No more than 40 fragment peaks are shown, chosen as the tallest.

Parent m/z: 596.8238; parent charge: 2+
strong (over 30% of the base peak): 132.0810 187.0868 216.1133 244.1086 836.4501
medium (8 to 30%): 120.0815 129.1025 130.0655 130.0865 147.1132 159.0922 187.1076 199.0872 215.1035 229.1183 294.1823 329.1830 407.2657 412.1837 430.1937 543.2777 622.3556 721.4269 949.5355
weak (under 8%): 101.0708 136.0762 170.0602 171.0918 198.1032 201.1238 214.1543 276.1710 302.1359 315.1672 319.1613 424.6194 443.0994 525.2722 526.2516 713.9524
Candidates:
  GWIDVSQIFK - 0.99
Mods: none
Formula: C57H85N13O15
Monoisotopic mass: 1191.6288 Da
Matched intensity: 68%
Backbone bonds with an ion: 7 of 9
Order not shown by the fragments: G1-W2, S6-Q7
Labelled peaks: 147.1132 [y1], 294.1823 [y2], 407.2657 [y3], 622.3556 [y5], 721.4269 [y6], 836.4501 [y7], 949.5355 [y8], 244.1086 [b2], 129.1025 [y1-H2O], 130.0865 [y1-NH3], 276.1710 [y2-H2O], 216.1133 [a2], 187.1076 [internal-VS], 201.1238 [internal-ID-CO], 215.1035 [internal-DV], 229.1183 [internal-ID], 302.1359 [internal-DVS], 315.1672 [internal-VSQ], 329.1830 [internal-SQI], 430.1937 [internal-DVSQ], 101.0708 [immonium Q], 120.0815 [immonium F], 159.0922 [immonium W]

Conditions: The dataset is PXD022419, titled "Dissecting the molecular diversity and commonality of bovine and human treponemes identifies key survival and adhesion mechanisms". Conditions of this sample: material: cell pellet. Protease: trypsin. Which instrument? Q Exactive.